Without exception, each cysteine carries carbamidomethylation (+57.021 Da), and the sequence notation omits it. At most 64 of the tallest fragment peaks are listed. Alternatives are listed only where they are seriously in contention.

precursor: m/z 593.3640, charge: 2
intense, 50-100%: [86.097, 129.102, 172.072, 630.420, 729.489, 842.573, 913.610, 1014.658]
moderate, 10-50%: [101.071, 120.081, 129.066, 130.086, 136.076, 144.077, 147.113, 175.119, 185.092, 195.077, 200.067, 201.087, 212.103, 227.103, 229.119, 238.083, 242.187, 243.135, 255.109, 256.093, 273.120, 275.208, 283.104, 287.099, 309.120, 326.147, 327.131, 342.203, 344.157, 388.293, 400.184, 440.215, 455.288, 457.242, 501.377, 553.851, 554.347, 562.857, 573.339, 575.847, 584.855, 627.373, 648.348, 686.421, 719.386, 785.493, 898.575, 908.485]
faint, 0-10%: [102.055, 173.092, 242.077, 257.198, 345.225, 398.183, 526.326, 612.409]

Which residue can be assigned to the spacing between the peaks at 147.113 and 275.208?
The spacing comes out at 128.095. That corresponds to lysine (K), residue mass 128.095.

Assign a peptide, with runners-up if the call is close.
[Acetyl]-NTAKLDLIKK, probability 0.99

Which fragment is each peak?
y6 at 729.489; y1-H2O at 129.102; imm(L/I) at 86.097; y2 at 275.208; internal LDL at 342.203; y1 at 147.113; y4 at 501.377; y3 at 388.293; internal LDLI at 455.288; parent-NH3^2+ at 584.855; y1-NH3 at 130.086; b4 at 457.242; b4-NH3 at 440.215; a1 at 129.066; y2-H2O at 257.198

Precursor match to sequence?
theoretical_mz=593.3637; error=+0.5 ppm.

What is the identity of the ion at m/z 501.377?
The ion y4 accounts for m/z 501.377: the last 4 residues (LIKK), charge 1+.